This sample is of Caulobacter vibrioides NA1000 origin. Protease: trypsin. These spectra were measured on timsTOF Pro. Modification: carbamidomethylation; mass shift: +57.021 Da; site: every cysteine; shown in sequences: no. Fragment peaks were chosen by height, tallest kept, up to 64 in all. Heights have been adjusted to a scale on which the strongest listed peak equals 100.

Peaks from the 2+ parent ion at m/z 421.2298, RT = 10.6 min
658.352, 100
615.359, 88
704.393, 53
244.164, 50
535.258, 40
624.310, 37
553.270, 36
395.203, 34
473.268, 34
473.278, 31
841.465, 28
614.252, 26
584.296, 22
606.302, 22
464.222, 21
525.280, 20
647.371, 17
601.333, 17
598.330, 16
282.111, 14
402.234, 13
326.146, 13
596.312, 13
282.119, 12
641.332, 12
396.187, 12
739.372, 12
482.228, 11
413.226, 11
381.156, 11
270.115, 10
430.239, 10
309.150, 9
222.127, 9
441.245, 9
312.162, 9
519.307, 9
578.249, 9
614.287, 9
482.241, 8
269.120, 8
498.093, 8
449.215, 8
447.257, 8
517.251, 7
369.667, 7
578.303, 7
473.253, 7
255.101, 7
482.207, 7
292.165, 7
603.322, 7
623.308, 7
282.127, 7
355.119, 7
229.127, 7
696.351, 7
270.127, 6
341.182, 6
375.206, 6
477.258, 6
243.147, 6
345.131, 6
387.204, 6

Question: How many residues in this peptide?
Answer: Peptide length = 9 residues.

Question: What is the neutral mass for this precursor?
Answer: Computed: 840.445 Da. Method: (m/z − 1.00728) × 2.

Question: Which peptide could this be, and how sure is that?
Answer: HGSISAAAK 99%

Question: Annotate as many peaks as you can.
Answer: 704.393: y8, 535.258: b6-H2O, 624.310: b7, 553.270: b6, 395.203: b4, 606.302: b7-H2O, 464.222: b5-H2O, 525.280: a6, 647.371: y7, 596.312: a7, 282.119: b3, 482.241: b5, 447.257: y5

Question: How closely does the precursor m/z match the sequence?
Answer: Compared with the calculated m/z (421.2300), the error amounts to -0.4 ppm.